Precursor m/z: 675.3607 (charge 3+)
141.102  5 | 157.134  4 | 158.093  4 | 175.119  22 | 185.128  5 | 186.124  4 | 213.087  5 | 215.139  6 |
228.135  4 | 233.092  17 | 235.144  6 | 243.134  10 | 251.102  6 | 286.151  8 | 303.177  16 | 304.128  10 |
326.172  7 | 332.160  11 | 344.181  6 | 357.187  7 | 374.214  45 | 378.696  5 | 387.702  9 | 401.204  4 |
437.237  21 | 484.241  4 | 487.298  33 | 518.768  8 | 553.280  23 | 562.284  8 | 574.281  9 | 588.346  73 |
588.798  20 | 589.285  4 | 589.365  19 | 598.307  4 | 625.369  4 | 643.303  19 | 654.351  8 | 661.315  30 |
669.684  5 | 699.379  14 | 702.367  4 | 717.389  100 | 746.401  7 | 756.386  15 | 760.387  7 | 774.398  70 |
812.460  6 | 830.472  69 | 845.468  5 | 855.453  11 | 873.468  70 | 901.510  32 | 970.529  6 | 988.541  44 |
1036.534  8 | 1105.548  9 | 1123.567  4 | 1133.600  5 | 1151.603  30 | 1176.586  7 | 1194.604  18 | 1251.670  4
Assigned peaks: 175.12 y1 +R, 303.18 y2 +Q, 374.21 y3 +A, 487.30 y4 +L, 588.35 y5 +T, 717.39 y6 +E, 830.47 y7 +L, 901.51 y8 +A, 988.54 y9 +S, 1151.60 y10 +Y, 574.28 b5, 661.32 b6 +S, 774.40 b7 +I, 387.70 b7^2, 873.47 b8 +V, 437.24 b8^2, 1036.53 b9 +Y, 518.77 b9^2, 1123.57 b10 +S, 562.28 b10^2, 1194.60 b11 +A, 654.35 b12^2 +L, 158.09 y1-NH3, 286.15 y2-NH3, 357.19 y3-NH3, 699.38 y6-H2O, 812.46 y7-H2O, 970.53 y9-H2O, 1133.60 y10-H2O, 643.30 b6-H2O, 756.39 b7-H2O, 378.70 b7-H2O^2, 855.45 b8-H2O, 1105.55 b10-H2O, 553.28 b10-H2O^2, 1176.59 b11-H2O, 588.80 b11-H2O^2, 589.29 b11-NH3^2, 760.39 b14-H2O^2, 746.40 a7, 845.47 a8, 669.68 parent-NH3^3, 157.13 AL-CO internal, 185.13 AL internal, 215.14 TL internal, 233.09 YS-H2O internal, 243.13 LE internal, 251.10 YS internal, 326.17 LET-H2O internal, 344.18 LET internal, 401.20 AESI internal
Proposed sequence: K[+57.0215]STAESIVYSALETLAQR
Confidence: favoured
Next best: [+57.0215]-KSTAESIVYSALETLAQR (outside chance); KSTAE[+57.0215]SIVYSALETLAQR (outside chance)
Positional isomers that this scan does not fully resolve.
Observed mass: 2023.060 Da

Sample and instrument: Sample conditions: method: data-dependent acquisition. The protease used was trypsin. Tandem mass spectra were obtained by HCD.